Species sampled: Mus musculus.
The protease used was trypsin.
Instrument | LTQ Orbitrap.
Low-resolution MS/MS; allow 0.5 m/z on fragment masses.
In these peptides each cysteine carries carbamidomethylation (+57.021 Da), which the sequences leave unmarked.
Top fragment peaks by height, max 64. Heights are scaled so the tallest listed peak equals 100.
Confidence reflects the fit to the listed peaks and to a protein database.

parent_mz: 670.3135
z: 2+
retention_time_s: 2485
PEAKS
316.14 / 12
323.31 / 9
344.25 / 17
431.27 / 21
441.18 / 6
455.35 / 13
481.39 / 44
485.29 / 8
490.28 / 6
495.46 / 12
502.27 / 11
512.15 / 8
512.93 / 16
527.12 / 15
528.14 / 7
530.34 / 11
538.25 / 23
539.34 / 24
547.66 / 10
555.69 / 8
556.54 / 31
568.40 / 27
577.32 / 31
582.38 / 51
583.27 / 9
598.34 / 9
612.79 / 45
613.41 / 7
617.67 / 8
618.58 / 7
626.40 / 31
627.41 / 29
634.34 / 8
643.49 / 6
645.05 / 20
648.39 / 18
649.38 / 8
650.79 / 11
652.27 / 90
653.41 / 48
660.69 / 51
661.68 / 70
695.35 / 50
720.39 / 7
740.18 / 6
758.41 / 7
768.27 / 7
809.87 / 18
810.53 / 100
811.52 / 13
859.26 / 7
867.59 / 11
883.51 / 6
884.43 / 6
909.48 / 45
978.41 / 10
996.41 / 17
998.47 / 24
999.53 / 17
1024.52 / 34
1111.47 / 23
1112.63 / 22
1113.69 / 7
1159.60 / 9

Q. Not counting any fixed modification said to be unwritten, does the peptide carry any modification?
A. Yes. Mods: a heavy SILAC label on R11.

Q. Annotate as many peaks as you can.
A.
y2 344.25
y3 481.39
y4 582.38
y5 695.35
y6 810.53
y7 909.48
y7++ 455.35
y8 1024.52
y8++ 512.93
y9++ 577.32
y10++ 612.79
b3 316.14
b4 431.27
b5 530.34
b7 758.41
b8 859.26
b9 996.41
b10 1159.60
b5-H2O 512.15
b7-H2O 740.18
b9-H2O 978.41
a5 502.27
precursor-H2O++ 661.68
y4 isotope 583.27
y6 isotope 811.52

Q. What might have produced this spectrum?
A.
  DAEDVDLTHYR(+6) | very strong

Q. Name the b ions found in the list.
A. b3, b4, b5, b7, b8, b9 and b10.

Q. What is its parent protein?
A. Protein phosphatase 1 regulatory subunit 7 (Ppp1r7, Q3UM45), residues 78 to 88.

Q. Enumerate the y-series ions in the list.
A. y2, y3, y4, y5, y6, y7, y8, y9 and y10.

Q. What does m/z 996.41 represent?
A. The annotation at m/z 996.41 is b9, which stands for the first 9 residues (DAEDVDLTH), charge 1+.